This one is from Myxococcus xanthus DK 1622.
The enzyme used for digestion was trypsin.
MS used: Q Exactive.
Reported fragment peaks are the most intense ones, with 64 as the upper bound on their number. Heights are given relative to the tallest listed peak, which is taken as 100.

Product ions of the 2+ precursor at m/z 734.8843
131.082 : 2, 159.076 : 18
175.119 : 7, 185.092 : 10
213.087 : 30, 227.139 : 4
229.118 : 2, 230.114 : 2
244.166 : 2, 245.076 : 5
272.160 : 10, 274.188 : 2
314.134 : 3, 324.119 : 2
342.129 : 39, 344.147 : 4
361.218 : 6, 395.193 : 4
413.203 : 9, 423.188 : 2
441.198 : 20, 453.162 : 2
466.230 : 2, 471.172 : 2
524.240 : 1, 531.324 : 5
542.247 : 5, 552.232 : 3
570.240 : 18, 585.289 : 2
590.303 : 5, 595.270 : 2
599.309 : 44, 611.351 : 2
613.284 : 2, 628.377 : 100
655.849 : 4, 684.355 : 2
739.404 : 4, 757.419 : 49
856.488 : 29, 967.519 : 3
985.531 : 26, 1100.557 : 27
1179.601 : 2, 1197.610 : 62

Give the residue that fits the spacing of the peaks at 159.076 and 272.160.
Peak-to-peak difference 113.084; matches leucine or isoleucine (L/I), residue mass 113.084.

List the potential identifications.
TGLPDEVEPGLSVR, very high

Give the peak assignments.
628.38 -> y6; 1197.61 -> y11; 757.42 -> y7; 599.31 -> y11^2; 342.13 -> int(PDE); 213.09 -> int(PD); 856.49 -> y8; 1100.56 -> y10; 985.53 -> y9; 441.20 -> int(PDEV); 570.24 -> int(PDEVE); 159.08 -> b2; 185.09 -> int(PD-CO); 272.16 -> b3; 175.12 -> y1; 361.22 -> y3; 590.30 -> y11-H2O^2; 531.32 -> y5; 245.08 -> int(DE); 739.40 -> y7-H2O; 655.85 -> y12^2; 344.15 -> int(DEV); 967.52 -> y9-H2O; 585.29 -> a6; 229.12 -> int(EV); 131.08 -> a2; 611.35 -> y6-NH3; 613.28 -> b6; 684.36 -> y13^2; 324.12 -> int(PDE-H2O); 274.19 -> y2; 1179.60 -> y11-H2O; 466.23 -> b5-H2O; 244.17 -> a3; 595.27 -> b6-H2O